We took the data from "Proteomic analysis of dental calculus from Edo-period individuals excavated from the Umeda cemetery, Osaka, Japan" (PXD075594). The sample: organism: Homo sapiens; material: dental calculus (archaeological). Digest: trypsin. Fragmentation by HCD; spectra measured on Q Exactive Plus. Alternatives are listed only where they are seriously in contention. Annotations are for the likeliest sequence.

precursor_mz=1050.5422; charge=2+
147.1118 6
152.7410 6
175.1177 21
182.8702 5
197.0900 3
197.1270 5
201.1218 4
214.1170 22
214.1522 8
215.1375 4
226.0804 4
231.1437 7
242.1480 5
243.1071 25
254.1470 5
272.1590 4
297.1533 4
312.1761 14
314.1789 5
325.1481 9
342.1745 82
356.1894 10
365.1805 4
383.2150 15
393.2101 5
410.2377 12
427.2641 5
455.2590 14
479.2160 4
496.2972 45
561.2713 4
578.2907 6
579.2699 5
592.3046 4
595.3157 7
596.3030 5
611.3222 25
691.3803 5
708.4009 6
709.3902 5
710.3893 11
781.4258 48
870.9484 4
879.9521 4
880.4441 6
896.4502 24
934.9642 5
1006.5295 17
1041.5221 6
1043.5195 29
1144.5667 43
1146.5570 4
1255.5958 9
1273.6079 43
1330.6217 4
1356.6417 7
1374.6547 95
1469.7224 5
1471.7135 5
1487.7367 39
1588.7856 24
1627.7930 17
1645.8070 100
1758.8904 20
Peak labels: [(175.12, "y1 +R"), (312.18, "y2 +H"), (383.22, "y3 +A"), (496.30, "y4 +L"), (611.32, "y5 +D"), (710.39, "y6 +V"), (781.43, "y7 +A"), (896.45, "y8 +D"), (1043.52, "y9 +F"), (1144.57, "y10 +T"), (1273.61, "y11 +E"), (1374.65, "y12 +T"), (1487.74, "y13 +L"), (1588.79, "y14 +T"), (1645.81, "y15 +G"), (1758.89, "y16 +I"), (879.95, "y16++"), (214.12, "b2 +VN"), (342.17, "b3 +Q"), (455.26, "b4 +I"), (1255.60, "y11-H2O"), (1356.64, "y12-H2O"), (1469.72, "y13-H2O"), (1627.79, "y15-H2O"), (870.95, "y16-H2O++"), (934.96, "y17-H2O++"), (197.09, "b2-NH3"), (325.15, "b3-NH3"), (595.32, "b6-H2O"), (596.30, "b6-NH3"), (708.40, "b7-H2O"), (314.18, "a3"), (427.26, "a4"), (1041.52, "prec-H2O++"), (197.13, "int TL-H2O"), (214.15, "int QI-CO"), (215.14, "int TL"), (242.15, "int QI"), (243.11, "int NQ"), (254.15, "int IGT-H2O"), (272.16, "int IGT"), (356.19, "int NQI")]
Putative peptide: VNQIGTLTETFDAVDLAHR
Estimated confidence: almost certain, 99%
Theoretical neutral mass: 2099.0647 Da; Precursor error: +2.4 ppm; Share of listed intensity explained: 88%; Cleavages seen: 17 of 18; Precursor neutral mass: 2099.070 Da